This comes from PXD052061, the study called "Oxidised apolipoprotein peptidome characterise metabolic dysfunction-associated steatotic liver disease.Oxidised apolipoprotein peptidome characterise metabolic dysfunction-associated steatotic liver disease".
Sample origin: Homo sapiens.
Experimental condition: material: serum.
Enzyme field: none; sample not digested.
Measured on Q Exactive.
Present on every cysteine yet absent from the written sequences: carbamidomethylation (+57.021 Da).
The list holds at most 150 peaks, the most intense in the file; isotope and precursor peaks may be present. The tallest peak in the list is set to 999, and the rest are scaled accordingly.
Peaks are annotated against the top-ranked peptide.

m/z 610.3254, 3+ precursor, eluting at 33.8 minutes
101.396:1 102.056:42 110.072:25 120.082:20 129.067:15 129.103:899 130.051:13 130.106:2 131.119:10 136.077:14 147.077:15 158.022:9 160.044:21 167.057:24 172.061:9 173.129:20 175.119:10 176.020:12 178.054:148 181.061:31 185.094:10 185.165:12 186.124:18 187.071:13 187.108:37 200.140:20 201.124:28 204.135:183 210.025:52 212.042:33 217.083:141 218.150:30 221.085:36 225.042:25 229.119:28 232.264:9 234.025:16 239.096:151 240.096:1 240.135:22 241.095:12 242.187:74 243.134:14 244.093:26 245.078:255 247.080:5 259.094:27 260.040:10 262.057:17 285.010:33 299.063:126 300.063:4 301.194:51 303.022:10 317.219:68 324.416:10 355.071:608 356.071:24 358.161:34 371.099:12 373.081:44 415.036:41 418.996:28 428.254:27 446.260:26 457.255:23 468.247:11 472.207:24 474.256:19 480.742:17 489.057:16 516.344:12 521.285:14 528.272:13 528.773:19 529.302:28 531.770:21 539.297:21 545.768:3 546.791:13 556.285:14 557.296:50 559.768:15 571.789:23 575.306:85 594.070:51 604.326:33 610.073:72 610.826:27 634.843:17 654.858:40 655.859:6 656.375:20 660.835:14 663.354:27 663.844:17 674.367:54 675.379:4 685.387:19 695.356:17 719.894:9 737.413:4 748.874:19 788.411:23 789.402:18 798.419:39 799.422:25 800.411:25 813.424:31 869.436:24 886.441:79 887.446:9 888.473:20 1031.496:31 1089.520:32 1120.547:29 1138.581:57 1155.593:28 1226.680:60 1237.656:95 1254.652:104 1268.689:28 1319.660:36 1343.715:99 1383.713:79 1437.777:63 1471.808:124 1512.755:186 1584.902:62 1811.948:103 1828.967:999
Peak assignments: y_2 (204.135), y_3 (317.219), y_4 (446.260), y_5 (575.306), y_6 (674.367), y_7 (788.411), y_9 (1031.496), y_12 (1343.715), y_13 (1471.808), y_14 (1584.902), b_2 (245.078), b_3 (358.161), b_5 (557.296), b_6 (685.387), b_8^2+ (457.255), b_9^2+ (521.285), b_10 (1155.593), b_11 (1254.652), b_12 (1383.713), b_13 (1512.755), b_14^2+ (813.424), y_2-H2O (186.124), y_2-NH3 (187.108), y_4-H2O (428.254), y_6-H2O (656.375), y_12-H2O^2+ (663.354), y_12-NH3^2+ (663.844), b_4-H2O (468.247), b_10-NH3 (1138.581), b_11-NH3 (1237.656), a_2 (217.083), a_5 (529.302), a_11 (1226.680), precursor-H2O^3+ (604.326), precursor (1828.967), NVEE internal (472.207), immonium E (102.056)
Potential peptides:
#1 DELKAKIDQNVEELKG (confidence 0.99)
Mods: none | Calculated mass: 1827.9578 Da | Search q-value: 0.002 | Source protein: Apolipoprotein A-IV (APOA4, P06727) | Organism: Homo sapiens | Neutral mass: 1827.954 Da